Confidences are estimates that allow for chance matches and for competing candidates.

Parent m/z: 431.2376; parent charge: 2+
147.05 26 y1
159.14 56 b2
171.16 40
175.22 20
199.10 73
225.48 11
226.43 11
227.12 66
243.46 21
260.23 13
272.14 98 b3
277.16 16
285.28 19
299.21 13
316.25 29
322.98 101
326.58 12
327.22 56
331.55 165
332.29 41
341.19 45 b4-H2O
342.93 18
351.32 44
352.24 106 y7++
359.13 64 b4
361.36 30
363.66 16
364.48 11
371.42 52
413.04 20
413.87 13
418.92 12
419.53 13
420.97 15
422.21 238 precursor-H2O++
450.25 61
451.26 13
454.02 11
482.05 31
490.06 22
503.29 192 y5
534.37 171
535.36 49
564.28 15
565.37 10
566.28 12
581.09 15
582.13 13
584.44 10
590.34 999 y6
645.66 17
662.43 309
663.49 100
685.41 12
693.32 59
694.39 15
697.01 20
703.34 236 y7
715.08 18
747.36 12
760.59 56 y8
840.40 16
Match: TGISGDALK
How sure: high
PTMs: none
Precursor error: +0.3 ppm
Cleavages seen: 5 of 8
Order not shown by the fragments: G5-L8

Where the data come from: Material from Oryza sativa was analysed. Experimental condition: material: undifferentiated cultured cells; extract: tryptic digest. Cleaved with trypsin. The instrument used was LTQ Orbitrap. The fragment scans are low resolution (about ±0.5 m/z).